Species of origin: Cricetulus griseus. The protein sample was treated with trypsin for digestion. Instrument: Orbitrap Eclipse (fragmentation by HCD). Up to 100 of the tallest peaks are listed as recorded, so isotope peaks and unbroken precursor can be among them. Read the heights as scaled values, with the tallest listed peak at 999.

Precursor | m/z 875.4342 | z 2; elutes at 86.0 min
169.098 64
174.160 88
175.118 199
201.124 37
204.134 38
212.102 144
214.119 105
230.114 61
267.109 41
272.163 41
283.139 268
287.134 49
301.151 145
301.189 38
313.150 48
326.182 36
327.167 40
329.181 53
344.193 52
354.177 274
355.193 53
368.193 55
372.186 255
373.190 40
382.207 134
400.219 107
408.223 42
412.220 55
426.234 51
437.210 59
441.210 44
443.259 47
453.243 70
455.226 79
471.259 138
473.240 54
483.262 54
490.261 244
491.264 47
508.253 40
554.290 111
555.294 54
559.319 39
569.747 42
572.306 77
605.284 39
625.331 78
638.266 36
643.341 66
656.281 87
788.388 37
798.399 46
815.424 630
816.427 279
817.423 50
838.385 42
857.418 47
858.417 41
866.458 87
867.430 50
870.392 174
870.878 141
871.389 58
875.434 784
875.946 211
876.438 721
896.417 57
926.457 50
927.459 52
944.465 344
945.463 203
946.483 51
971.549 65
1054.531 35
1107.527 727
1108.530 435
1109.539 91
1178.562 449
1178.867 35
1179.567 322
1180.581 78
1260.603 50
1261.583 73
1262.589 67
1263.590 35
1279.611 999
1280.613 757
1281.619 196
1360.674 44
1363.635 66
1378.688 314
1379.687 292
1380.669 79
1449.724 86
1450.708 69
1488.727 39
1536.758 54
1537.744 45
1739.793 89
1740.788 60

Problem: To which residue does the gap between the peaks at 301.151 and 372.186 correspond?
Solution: For a gap of 71.035, the match is alanine (A), with residue mass 71.037.

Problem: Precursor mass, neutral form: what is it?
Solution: The m/z less the proton mass (1.00728), all multiplied by 2, is 1748.854 Da.

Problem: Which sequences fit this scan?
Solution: AAASAVTAYEPLDSLDR
Est. probability: 99%
Not ruled out: nothing close

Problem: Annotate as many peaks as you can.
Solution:
175.118  y1
490.261  y4
605.284  y5
815.424  y7
944.465  y8
1107.527  y9
1178.562  y10
1279.611  y11
1378.688  y12
1449.724  y13
1536.758  y14
214.119  b3
301.151  b4
372.186  b5
471.259  b6
572.306  b7
643.341  b8
1260.603  b13
473.240  y4-NH3
798.399  y7-NH3
926.457  y8-H2O
927.459  y8-NH3
1261.583  y11-H2O
1360.674  y12-H2O
283.139  b4-H2O
354.177  b5-H2O
453.243  b6-H2O
554.290  b7-H2O
625.331  b8-H2O
788.388  b9-H2O
344.193  a5
443.259  a6
875.434  precursor++
201.124  internal VT
212.102  internal AAS-H2O
230.114  internal AAS
329.181  internal ASAV
373.190  b5 iso1
491.264  y4 iso1
555.294  b7-H2O iso1
816.427  y7 iso1
817.423  y7 iso2
945.463  y8 iso1
1108.530  y9 iso1
1109.539  y9 iso2
1179.567  y10 iso1
1262.589  y11-H2O iso1
1263.590  y11-H2O iso2
1280.613  y11 iso1
1281.619  y11 iso2
1379.687  y12 iso1

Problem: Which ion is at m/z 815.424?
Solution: What appears at m/z 815.424 is y7, namely the last 7 residues (PLDSLDR), charge 1+.